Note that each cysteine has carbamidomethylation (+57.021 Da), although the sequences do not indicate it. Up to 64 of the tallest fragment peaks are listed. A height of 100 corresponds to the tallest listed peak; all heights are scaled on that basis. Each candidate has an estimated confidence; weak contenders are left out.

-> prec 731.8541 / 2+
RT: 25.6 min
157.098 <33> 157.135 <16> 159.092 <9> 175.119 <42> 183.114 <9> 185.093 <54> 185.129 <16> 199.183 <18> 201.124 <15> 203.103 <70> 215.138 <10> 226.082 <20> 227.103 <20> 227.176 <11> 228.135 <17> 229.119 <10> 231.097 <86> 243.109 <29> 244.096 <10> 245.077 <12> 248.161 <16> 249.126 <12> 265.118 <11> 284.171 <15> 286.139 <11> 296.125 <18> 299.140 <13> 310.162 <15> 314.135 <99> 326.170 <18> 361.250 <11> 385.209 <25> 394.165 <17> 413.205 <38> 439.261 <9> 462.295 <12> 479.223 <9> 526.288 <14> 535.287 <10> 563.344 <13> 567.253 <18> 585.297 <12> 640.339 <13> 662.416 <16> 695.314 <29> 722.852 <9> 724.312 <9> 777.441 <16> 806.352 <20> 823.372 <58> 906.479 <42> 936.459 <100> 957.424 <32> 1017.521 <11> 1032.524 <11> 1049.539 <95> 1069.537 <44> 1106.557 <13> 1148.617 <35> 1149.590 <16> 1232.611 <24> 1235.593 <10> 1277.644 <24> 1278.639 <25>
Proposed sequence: TEYYEDVTTITK, secure, 99%
Modifications: none | Calculated monoisotopic mass: 1461.6875 Da | Share of listed intensity explained: 24% | Bonds covered: 9 of 11 | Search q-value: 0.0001 | Measured neutral mass: 1461.694 Da | Stretches of unproven order: T1-E2, T11-K12
What each peak is:
| m/z | ion |
|---|---|
| 203.103 | a(2) |
| 231.097 | b(2) |
| 248.161 | y(2) |
| 361.250 | y(3) |
| 394.165 | b(3) |
| 462.295 | y(4) |
| 535.287 | y(9)++ |
| 563.344 | y(5) |
| 662.416 | y(6) |
| 722.852 | p-H2O++ |
| 777.441 | y(7) |
| 906.479 | y(8) |
| 1069.537 | y(9) |
| 1232.611 | y(10) |

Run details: Sample conditions: organism: Plasmodium falciparum; strain: NF54; extract: streptavidin pull-down of biotinylated proteins; method: nanoLC-MS/MS Orbitrap Exploris 480 DDA positive mode. The digestion used trypsin. How were the ions fragmented? By HCD.